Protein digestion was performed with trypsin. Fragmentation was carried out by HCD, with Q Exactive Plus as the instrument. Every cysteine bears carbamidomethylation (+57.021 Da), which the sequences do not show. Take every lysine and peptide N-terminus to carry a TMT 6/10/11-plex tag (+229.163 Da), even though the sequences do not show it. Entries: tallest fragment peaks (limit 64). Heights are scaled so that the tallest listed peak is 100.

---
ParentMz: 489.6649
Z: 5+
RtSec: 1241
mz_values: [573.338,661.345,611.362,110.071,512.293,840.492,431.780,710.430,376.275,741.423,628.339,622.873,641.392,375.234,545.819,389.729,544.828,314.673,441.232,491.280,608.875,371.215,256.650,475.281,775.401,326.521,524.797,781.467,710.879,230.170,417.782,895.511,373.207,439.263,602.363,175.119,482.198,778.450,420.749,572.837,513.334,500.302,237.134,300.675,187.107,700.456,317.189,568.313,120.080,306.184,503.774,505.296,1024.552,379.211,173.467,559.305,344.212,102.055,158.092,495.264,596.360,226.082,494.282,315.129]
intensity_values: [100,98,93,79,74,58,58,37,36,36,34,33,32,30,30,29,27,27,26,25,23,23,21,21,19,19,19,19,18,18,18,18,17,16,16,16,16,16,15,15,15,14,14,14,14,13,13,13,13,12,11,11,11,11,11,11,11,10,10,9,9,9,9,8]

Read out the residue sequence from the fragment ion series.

The precursor at m/z 489.6649 with charge 5+ has a neutral mass of 2443.288 Da.

Start at 19.018 (water plus a proton) and follow the y series from the C-terminus:
y1 175.119: +156.101 = R
y3 375.234: +200.115 = a gap, perhaps L/I + S, or T + V
y4 512.293: +137.059 = H
y5 611.362: +99.069 = V
y6 710.430: +99.068 = V
y7 781.467: +71.037 = A
y8 895.511: +114.044 = N
y9 1024.552: +129.041 = E
Mass difference, last y ion to MH+: 1419.74 = unidentified residues

b ions: N-terminus first, starting mass one proton (1.007):
b1 344.212: +343.205 = N with the terminal +229.16
b2 491.280: +147.068 = F
b3 628.339: +137.059 = H
b4 741.423: +113.084 = L/I
b5 840.492: +99.069 = V

From b 840.492, y 1024.552 and the neutral mass: 580.26 = unidentified residues

These steps get as far as NFHLV[gap 580.26]ENAVVH[gap 200.115]R, leaving the gaps open. L is written for L/I.

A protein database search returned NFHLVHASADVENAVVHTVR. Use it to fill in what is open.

HASADV weighs 580.261, for the gap of 580.26.
TV weighs 200.116, for the gap of 200.115.
The peptide's calculated mass is 2443.292 Da.

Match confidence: firm, 99%
Identified fragments: 102.055 is imm(E); 110.071 is imm(H); 120.080 is imm(F); 158.092 is y1-NH3; 175.119 is y1; 230.170 is whole tag; 237.134 is VH internal; 256.650 is y4^2+; 306.184 is y5^2+; 314.673 is b3^2+; 315.129 is ENA internal; 326.521 is b6^3+; 344.212 is b1; 371.215 is b4^2+; 375.234 is y3; 379.211 is b8^3+; 420.749 is b5^2+; 441.232 is b10^3+; 491.280 is b2; 494.282 is y4-H2O; 495.264 is y4-NH3; 503.774 is y9-H2O^2+; 512.293 is y4; 524.797 is b7^2+; 559.305 is b8-H2O^2+; 568.313 is b8^2+; 611.362 is y5; 628.339 is b3; 661.345 is b10^2+; 710.430 is y6; 710.879 is b11^2+; 741.423 is b4; 775.401 is b12^2+; 781.467 is y7; 840.492 is b5; 895.511 is y8; 1024.552 is y9